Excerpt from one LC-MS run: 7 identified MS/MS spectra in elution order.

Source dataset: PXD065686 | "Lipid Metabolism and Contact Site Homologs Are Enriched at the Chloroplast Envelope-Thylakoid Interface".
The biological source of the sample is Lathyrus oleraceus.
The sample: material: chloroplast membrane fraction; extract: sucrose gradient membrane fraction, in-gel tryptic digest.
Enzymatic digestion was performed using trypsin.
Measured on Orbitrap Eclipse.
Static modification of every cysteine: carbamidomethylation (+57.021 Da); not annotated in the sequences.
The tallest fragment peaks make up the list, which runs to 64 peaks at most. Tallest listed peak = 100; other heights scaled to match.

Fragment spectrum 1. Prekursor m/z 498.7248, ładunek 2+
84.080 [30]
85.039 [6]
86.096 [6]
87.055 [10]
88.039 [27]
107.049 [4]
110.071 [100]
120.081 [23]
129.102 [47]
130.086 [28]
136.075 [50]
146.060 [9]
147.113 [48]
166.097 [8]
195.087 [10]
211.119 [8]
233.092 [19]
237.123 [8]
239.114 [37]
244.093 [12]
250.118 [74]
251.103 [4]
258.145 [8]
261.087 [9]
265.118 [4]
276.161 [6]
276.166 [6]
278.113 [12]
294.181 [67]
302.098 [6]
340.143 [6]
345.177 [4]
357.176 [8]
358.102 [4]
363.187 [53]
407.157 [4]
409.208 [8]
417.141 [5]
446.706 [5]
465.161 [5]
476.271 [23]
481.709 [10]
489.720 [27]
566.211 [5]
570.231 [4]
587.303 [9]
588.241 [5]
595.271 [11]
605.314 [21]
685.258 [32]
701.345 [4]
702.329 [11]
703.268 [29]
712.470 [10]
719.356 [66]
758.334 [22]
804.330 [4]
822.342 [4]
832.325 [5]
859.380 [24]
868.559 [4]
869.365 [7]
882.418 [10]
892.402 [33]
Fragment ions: [(147.113, "y1+ +K"), (294.181, "y2+ +F"), (409.208, "y3+ +D"), (595.271, "y5+ +GE"), (758.334, "y6+ +Y"), (859.380, "y7+ +T"), (239.114, "b2+ +HT"), (588.241, "b5+ +YGE"), (703.268, "b6+ +D"), (129.102, "y1-H2O+"), (130.086, "y1-NH3+"), (570.231, "b5-H2O+"), (685.258, "b6-H2O+"), (832.325, "b7-H2O+"), (211.119, "a2+"), (489.720, "precursor-H2O++"), (237.123, "internal-TY-CO"), (265.118, "internal-TY"), (302.098, "internal-GED"), (465.161, "internal-YGED"), (84.080, "Imm-K-NH3"), (88.039, "Imm-D"), (110.071, "Imm-H"), (120.081, "Imm-F"), (136.075, "Imm-Y")]
Putative peptide: HTYGEDFK - 99%
Formula: C45H61N11O15 | Bonds covered: 6 of 7 | Measured neutral mass: 995.435 Da | Stretches of unproven order: G4-E5

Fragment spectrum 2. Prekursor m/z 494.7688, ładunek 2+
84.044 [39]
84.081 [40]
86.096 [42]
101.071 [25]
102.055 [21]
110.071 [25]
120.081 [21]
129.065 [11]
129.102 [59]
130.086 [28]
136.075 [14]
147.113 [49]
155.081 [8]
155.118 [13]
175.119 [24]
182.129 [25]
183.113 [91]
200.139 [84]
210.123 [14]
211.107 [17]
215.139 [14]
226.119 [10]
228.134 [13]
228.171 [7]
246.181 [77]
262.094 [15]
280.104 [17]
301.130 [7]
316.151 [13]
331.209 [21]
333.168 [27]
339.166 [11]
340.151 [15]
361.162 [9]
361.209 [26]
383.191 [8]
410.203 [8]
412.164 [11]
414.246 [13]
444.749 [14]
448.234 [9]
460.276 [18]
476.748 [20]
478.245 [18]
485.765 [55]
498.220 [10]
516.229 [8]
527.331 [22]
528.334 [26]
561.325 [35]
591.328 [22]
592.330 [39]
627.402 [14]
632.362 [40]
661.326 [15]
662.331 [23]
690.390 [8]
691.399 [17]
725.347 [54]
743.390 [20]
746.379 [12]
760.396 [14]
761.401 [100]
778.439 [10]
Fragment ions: [(147.113, "y1+ +K"), (246.181, "y2+ +V"), (361.209, "y3+ +D"), (460.276, "y4+ +V"), (561.325, "y5+ +T"), (632.362, "y6+ +A"), (761.401, "y7+ +E"), (228.134, "b2+ +QV"), (129.102, "y1-H2O+"), (130.086, "y1-NH3+"), (228.171, "y2-H2O+"), (743.390, "y7-H2O+"), (210.123, "b2-H2O+"), (211.107, "b2-NH3+"), (339.166, "b3-H2O+"), (340.151, "b3-NH3+"), (410.203, "b4-H2O+"), (725.347, "b7-H2O+"), (101.071, "a1+"), (200.139, "a2+"), (485.765, "precursor-H2O++"), (316.151, "internal-TVD"), (84.044, "Imm-E-H2O"), (84.081, "Imm-K-NH3"), (102.055, "Imm-E")]
Putative peptide: QVEATVDVK - 99%
Formula: C42H73N11O16 | Bonds covered: 7 of 8 | Measured neutral mass: 987.523 Da | Stretches of unproven order: Q1-V2

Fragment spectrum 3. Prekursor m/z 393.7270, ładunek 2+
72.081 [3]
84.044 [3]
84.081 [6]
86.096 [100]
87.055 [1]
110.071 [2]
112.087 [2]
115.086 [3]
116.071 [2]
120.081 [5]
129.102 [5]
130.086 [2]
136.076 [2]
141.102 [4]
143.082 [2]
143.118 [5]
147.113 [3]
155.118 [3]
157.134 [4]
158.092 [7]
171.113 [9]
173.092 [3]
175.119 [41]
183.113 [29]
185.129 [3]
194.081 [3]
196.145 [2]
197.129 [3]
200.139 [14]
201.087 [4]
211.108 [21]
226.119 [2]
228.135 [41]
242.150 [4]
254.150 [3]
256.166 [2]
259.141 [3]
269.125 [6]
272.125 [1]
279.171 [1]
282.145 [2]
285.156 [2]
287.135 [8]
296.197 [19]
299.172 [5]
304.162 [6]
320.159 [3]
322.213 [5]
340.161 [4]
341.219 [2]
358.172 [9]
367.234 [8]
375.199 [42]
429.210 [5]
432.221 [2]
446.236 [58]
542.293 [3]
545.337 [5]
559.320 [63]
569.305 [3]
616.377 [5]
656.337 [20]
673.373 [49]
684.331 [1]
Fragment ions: [(175.119, "y1+ +R"), (304.162, "y2+ +E"), (375.199, "y3+ +A"), (446.236, "y4+ +A"), (559.320, "y5+ +L"), (228.135, "b2+ +LN"), (341.219, "b3+ +L"), (158.092, "y1-NH3+"), (287.135, "y2-NH3+"), (358.172, "y3-NH3+"), (429.210, "y4-NH3+"), (542.293, "y5-NH3+"), (656.337, "y6-NH3+"), (211.108, "b2-NH3+"), (200.139, "a2+"), (115.086, "internal-AA-CO"), (143.082, "internal-AA"), (157.134, "internal-LA-CO"), (173.092, "internal-AE-CO"), (185.129, "internal-LA"), (201.087, "internal-AE"), (256.166, "internal-LAA"), (272.125, "internal-AAE"), (299.172, "internal-NLA"), (84.044, "Imm-E-H2O"), (86.096, "Imm-L/I"), (87.055, "Imm-N"), (112.087, "Imm-R-NH3")]
Putative peptide: LNLAAER - 99%
Formula: C33H59N11O11 | Bonds covered: 5 of 6 | Measured neutral mass: 785.439 Da | Stretches of unproven order: L1-N2

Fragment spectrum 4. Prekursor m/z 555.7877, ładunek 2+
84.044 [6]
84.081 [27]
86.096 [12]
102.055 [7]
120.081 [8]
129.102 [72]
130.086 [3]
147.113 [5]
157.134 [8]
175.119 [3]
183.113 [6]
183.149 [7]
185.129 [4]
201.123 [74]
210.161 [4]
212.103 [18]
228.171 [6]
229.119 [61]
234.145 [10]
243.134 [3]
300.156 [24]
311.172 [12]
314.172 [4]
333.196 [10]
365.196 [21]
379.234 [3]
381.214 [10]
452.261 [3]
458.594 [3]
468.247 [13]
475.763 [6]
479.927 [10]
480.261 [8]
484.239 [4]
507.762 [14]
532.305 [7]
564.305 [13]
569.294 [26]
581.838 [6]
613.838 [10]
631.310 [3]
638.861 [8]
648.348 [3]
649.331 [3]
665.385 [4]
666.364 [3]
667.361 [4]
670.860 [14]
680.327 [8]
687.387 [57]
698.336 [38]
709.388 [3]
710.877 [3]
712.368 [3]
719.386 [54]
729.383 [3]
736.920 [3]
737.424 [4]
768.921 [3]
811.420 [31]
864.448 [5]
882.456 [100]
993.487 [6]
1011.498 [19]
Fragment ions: [(147.113, "y1+ +K"), (234.145, "y2+ +S"), (381.214, "y3+ +F"), (468.247, "y4+ +S"), (569.294, "y5+ +T"), (698.336, "y6+ +E"), (811.420, "y7+ +L"), (882.456, "y8+ +A"), (1011.498, "y9+ +E"), (229.119, "b2+ +VE"), (300.156, "b3+ +A"), (129.102, "y1-H2O+"), (130.086, "y1-NH3+"), (680.327, "y6-H2O+"), (864.448, "y8-H2O+"), (993.487, "y9-H2O+"), (201.123, "a2+"), (157.134, "internal-AL-CO"), (185.129, "internal-AL"), (243.134, "internal-LE"), (314.172, "internal-EAL"), (84.044, "Imm-E-H2O"), (84.081, "Imm-K-NH3"), (86.096, "Imm-L/I"), (102.055, "Imm-E"), (120.081, "Imm-F")]
Putative peptide: VEALETSFSK - 99%
Formula: C49H79N11O18 | Bonds covered: 9 of 9 | Measured neutral mass: 1109.561 Da | Stretches of unproven order: none

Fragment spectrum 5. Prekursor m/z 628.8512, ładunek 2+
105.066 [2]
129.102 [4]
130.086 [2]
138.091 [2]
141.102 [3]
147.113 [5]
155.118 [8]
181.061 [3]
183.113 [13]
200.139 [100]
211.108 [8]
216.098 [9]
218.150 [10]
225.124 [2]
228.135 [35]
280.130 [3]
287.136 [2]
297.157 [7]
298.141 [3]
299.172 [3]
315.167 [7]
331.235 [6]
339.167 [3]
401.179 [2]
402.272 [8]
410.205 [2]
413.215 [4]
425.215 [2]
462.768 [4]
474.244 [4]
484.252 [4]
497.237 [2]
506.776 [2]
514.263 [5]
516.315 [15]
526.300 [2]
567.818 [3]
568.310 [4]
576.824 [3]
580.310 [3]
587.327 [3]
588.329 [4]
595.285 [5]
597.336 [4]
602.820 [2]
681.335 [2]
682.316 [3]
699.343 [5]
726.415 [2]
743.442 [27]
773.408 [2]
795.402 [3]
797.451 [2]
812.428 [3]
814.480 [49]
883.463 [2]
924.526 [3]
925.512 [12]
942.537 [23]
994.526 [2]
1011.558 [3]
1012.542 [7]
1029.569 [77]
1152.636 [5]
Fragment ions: [(147.113, "y1+ +K"), (218.150, "y2+ +A"), (331.235, "y3+ +L"), (402.272, "y4+ +A"), (516.315, "y5+ +N"), (743.442, "y7+ +NL"), (814.480, "y8+ +A"), (942.537, "y9+ +Q"), (1029.569, "y10+ +S"), (228.135, "b2+ +NL"), (315.167, "b3+ +S"), (514.263, "b5+ +QA"), (129.102, "y1-H2O+"), (130.086, "y1-NH3+"), (726.415, "y7-NH3+"), (797.451, "y8-NH3+"), (925.512, "y9-NH3+"), (1011.558, "y10-H2O+"), (1012.542, "y10-NH3+"), (506.776, "y10-NH3++"), (211.108, "b2-NH3+"), (297.157, "b3-H2O+"), (298.141, "b3-NH3+"), (425.215, "b4-H2O+"), (497.237, "b5-NH3+"), (200.139, "a2+"), (216.098, "internal-SQ"), (287.136, "internal-SQA"), (299.172, "internal-ANL"), (401.179, "internal-SQAN"), (413.215, "internal-ANLN")]
Putative peptide: NLSQANLNALAK - 99%
Formula: C53H93N17O18 | Bonds covered: 9 of 11 | Measured neutral mass: 1255.688 Da | Stretches of unproven order: N1-L2, N6-L7

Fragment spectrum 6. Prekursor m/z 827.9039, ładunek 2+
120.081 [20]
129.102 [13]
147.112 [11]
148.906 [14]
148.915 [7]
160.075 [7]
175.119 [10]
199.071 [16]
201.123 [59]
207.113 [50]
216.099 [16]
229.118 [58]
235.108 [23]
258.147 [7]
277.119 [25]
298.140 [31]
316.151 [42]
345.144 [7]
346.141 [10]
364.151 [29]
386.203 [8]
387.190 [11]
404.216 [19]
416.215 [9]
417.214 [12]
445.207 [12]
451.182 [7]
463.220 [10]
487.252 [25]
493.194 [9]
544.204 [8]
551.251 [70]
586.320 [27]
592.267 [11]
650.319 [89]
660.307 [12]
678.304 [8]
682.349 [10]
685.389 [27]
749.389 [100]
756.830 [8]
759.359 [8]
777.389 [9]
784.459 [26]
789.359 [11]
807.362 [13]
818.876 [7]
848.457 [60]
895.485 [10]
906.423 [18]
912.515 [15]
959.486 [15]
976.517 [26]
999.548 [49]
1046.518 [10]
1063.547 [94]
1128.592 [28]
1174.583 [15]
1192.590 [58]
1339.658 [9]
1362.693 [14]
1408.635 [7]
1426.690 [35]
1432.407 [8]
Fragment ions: [(147.112, "y1+ +K"), (404.216, "y3+ +QE"), (551.251, "y4+ +M(ox)"), (650.319, "y5+ +V"), (749.389, "y6+ +V"), (848.457, "y7+ +V"), (976.517, "y8+ +Q"), (1063.547, "y9+ +S"), (1192.590, "y10+ +E"), (1339.658, "y11+ +F"), (1426.690, "y12+ +S"), (229.118, "b2+ +VE"), (316.151, "b3+ +S"), (463.220, "b4+ +F"), (592.267, "b5+ +E"), (807.362, "b7+ +SQ"), (906.423, "b8+ +V"), (129.102, "y1-H2O+"), (258.147, "y2-H2O+"), (386.203, "y3-H2O+"), (387.190, "y3-NH3+"), (487.252, "y4-CH4SO+"), (586.320, "y5-CH4SO+"), (685.389, "y6-CH4SO+"), (784.459, "y7-CH4SO+"), (416.215, "y7-NH3++"), (912.515, "y8-CH4SO+"), (959.486, "y8-NH3+"), (999.548, "y9-CH4SO+"), (1046.518, "y9-NH3+"), (1128.592, "y10-CH4SO+"), (1174.583, "y10-H2O+"), (1362.693, "y12-CH4SO+"), (298.140, "b3-H2O+"), (445.207, "b4-H2O+"), (201.123, "a2+"), (207.113, "internal-SF-CO"), (216.099, "internal-SQ"), (235.108, "internal-SF"), (277.119, "internal-FE"), (345.144, "internal-ESQ"), (346.141, "internal-ESF-H2O"), (364.151, "internal-ESF"), (451.182, "internal-SFES"), (493.194, "internal-ESFE"), (120.081, "Imm-F")]
Putative peptide: VESFESQVVVM(ox)QEK - 99%
Formula: C71H115N17O26S | Bonds covered: 11 of 13 | Measured neutral mass: 1653.793 Da | Stretches of unproven order: V1-E2, Q12-E13

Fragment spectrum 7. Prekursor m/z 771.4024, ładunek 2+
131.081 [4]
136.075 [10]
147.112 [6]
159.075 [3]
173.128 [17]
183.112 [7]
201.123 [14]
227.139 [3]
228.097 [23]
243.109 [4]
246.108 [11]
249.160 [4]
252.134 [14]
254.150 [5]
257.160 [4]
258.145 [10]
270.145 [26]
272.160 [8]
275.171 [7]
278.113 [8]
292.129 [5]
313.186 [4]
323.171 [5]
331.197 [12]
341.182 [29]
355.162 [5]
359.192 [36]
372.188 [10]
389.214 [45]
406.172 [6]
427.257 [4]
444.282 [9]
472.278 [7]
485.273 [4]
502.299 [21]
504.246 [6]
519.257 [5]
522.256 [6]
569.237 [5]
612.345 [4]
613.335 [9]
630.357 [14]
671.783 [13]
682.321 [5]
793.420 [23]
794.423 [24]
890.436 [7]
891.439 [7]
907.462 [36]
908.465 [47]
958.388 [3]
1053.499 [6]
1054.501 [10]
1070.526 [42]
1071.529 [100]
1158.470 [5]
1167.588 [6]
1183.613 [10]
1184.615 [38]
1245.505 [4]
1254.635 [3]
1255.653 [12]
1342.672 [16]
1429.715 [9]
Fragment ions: [(147.112, "y1+ +K"), (275.171, "y2+ +Q"), (389.214, "y3+ +N"), (502.299, "y4+ +I"), (630.357, "y5+ +Q"), (793.420, "y6+ +Y"), (907.462, "y7+ +N"), (1070.526, "y8+ +Y"), (1183.613, "y9+ +L"), (201.123, "b2+ +IS"), (359.192, "b4+ +SA"), (472.278, "b5+ +L"), (257.160, "y2-H2O+"), (258.145, "y2-NH3+"), (372.188, "y3-NH3+"), (485.273, "y4-NH3+"), (613.335, "y5-NH3+"), (890.436, "y7-NH3+"), (1053.499, "y8-NH3+"), (183.112, "b2-H2O+"), (270.145, "b3-H2O+"), (341.182, "b4-H2O+"), (173.128, "a2+"), (331.197, "a4+"), (444.282, "a5+"), (131.081, "internal-SA-CO"), (159.075, "internal-SA"), (228.097, "internal-SSA-H2O"), (243.109, "internal-NQ"), (246.108, "internal-SSA"), (254.150, "internal-SAL-H2O"), (272.160, "internal-SAL"), (278.113, "internal-YN"), (292.129, "internal-YQ"), (406.172, "internal-NYQ"), (519.257, "internal-NYQI"), (569.237, "internal-YNYQ"), (136.075, "Imm-Y"), (794.423, "y6+ 13C"), (891.439, "y7-NH3+ 13C")]
Putative peptide: ISSALYNYQINQK - 99%
Formula: C69H108N18O22 | Bonds covered: 10 of 12 | Measured neutral mass: 1540.790 Da | Stretches of unproven order: I1-S2, S3-A4